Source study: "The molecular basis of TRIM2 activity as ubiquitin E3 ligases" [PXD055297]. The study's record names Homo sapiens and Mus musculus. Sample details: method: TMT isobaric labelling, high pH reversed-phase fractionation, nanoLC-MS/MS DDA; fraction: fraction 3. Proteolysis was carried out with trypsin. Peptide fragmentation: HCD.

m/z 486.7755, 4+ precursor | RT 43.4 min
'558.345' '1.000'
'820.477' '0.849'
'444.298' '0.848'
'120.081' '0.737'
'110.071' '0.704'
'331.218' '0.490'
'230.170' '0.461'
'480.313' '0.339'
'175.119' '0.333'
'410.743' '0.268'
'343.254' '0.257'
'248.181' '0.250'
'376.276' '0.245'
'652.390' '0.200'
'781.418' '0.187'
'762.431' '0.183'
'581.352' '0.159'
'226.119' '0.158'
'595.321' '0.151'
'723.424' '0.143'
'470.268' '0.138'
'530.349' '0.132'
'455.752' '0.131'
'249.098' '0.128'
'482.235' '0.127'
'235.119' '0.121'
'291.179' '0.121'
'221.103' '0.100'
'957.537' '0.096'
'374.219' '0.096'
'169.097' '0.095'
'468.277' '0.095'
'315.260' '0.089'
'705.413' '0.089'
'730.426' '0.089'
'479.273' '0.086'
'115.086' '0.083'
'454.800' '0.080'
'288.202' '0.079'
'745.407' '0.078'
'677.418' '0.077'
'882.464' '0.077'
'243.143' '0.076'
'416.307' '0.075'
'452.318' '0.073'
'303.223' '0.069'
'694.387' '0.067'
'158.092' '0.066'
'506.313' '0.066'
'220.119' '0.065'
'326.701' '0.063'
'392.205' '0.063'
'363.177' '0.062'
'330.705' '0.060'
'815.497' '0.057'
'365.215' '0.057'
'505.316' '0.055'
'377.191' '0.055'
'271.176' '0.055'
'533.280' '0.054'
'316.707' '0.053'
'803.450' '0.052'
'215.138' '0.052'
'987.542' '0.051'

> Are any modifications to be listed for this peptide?
Yes, namely a TMT 6/10/11-plex tag on the N-terminus.

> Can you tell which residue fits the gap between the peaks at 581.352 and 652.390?
Difference 71.038, in line with alanine (A) (residue mass 71.037).

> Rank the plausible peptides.
(+229.16)-TLNFGPQHPAAHGVLR
ID confidence: 99%

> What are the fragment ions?
110.071 is Imm-H | 120.081 is Imm-F | 158.092 is y1-NH3 | 169.097 is PA internal | 175.119 is y1 | 226.119 is PQ internal | 230.170 is intact tag | 235.119 is HP internal | 271.176 is y2-NH3 | 288.202 is y2 | 291.179 is y5^2 | 303.223 is a1 | 326.701 is y6^2 | 331.218 is b1 | 363.177 is PQH internal | 377.191 is HPAA internal | 410.743 is y8^2 | 416.307 is a2 | 444.298 is b2 | 479.273 is y9^2 | 530.349 is a3 | 533.280 is PAAHGV internal | 558.345 is b3 | 581.352 is y5 | 652.390 is y6 | 677.418 is a4 | 705.413 is b4 | 723.424 is y7 | 745.407 is b5-NH3 | 762.431 is b5 | 803.450 is y8-NH3 | 820.477 is y8 | 957.537 is y9 | 987.542 is b7

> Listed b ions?
b1, b2, b3, b4, b5 and b7.